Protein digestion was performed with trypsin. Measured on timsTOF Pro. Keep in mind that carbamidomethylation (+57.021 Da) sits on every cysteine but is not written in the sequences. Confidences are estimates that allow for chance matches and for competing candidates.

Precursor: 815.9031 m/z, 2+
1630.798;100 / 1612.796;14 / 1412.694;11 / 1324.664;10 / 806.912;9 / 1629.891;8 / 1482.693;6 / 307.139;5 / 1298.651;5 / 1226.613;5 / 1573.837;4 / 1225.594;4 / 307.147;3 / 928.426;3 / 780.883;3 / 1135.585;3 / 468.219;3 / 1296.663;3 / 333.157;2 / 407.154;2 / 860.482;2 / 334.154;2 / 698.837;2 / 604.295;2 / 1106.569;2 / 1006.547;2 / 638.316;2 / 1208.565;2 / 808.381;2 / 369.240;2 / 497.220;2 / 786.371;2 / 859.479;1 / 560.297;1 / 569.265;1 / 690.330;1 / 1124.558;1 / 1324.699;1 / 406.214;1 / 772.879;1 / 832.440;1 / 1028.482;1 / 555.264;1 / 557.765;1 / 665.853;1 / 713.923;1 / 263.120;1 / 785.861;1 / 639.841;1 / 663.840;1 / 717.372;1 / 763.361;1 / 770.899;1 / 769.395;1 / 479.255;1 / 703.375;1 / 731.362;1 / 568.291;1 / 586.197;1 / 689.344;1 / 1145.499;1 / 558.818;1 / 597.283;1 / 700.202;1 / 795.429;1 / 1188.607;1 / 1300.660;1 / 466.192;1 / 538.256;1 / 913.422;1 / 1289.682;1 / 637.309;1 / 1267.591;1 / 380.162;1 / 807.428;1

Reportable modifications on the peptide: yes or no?
Modifications to report: none.

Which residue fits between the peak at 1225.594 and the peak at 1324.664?
Between the peaks lies a gap of 99.070, matching valine (V), for which the residue mass is 99.068.

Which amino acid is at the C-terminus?
It is lysine (K).

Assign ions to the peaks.
307.147,y2 +CK
406.214,y3 +V
703.375,y6 +PSL
859.479,y7 +R
1006.547,y8 +F
1135.585,y9 +E
568.291,y9 2+
1298.651,y10 +Y
1412.694,y11 +N
333.157,b3 +AFN
928.426,b7
1225.594,b10 +PSL
1324.664,b11 +V
1208.565,b10-NH3
604.295,b10-H2O 2+
1296.663,a11
1630.798,p
407.154,NYE internal

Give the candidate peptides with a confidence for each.
AFNYEFRPSLVCK
Estimated confidence: 99%

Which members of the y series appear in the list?
y2, y3, y6, y7, y8, y9, y10 and y11.

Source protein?
Hepatocyte growth factor-like protein isoform X1 (LOC113050208, A0A6P6K8R4, Carassius auratus), residues 68 to 80 (shared; other genes: 36).